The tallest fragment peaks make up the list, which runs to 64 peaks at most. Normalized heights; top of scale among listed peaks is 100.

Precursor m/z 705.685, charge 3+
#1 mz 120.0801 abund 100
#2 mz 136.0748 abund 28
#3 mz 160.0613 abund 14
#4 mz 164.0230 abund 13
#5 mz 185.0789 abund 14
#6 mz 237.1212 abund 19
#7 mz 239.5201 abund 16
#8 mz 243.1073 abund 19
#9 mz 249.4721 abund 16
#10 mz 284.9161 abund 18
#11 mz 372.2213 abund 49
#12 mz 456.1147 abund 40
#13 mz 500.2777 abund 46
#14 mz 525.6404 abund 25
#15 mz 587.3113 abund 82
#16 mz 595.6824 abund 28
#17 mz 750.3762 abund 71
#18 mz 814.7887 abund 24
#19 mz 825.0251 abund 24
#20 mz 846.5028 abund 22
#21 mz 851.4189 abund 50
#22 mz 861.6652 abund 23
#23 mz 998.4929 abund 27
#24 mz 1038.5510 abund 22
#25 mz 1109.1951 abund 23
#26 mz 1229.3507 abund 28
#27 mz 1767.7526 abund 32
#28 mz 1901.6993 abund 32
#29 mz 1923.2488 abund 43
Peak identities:
ion	m/z
y4+	372.22
y6+	500.28
y7+	587.31
y8+	750.38
y9+	851.42
y10+	998.49
int NGA	243.11
F immonium	120.08
Y immonium	136.07
Peptide call: SEGDLLLNGAFFTYSGAGPAK
Confidence: 90%
Backbone bonds with an ion: 6 of 20
Neutral mass: 2114.033 Da
Stretches of unproven order: S1-F11, G16-A17, G18-K21

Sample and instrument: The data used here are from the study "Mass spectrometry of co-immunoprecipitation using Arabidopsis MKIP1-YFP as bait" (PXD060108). Sample from Arabidopsis thaliana. Soluble leaf proteins immunoprecipitated with anti-YFP µMACS beads; TCA precipitation, microwave trypsin digestion, optional Phoenix cleanup; nanoAcquity C18 90-min gradient, Q Exactive DDA top12 HCD; MaxQuant. Sample conditions: strain: Col-0; extract: anti-YFP co-immunoprecipitate. Protein digestion was performed with trypsin. What were the spectra measured on? Q Exactive. Fragment peaks have been charge-reduced to 1+ wherever their charge could be determined.